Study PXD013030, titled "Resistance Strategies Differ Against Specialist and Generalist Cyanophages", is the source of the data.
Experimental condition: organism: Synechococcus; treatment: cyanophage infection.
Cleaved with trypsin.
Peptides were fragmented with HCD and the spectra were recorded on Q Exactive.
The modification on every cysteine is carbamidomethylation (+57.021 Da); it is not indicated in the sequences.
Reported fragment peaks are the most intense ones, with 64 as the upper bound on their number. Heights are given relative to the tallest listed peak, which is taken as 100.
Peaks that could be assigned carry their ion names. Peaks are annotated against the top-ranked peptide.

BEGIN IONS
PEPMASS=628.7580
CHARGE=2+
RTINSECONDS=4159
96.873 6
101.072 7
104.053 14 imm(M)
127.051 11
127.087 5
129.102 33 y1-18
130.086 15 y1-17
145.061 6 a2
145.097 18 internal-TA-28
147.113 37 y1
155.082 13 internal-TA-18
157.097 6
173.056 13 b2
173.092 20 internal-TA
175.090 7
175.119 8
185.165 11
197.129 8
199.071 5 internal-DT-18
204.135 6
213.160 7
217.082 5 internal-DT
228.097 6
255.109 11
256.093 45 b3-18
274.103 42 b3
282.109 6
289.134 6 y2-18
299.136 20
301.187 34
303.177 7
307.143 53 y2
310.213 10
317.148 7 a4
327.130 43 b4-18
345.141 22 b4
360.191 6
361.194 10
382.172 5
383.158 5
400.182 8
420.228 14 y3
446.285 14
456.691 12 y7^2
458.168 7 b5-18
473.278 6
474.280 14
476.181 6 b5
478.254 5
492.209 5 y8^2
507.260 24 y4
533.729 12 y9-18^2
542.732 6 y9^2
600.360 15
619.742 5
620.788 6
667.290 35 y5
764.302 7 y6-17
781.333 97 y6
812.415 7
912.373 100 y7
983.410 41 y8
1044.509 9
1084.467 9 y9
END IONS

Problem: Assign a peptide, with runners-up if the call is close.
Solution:
1. GDTAMNCSLCK [99%]

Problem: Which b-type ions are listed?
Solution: b2, b3, b4 and b5.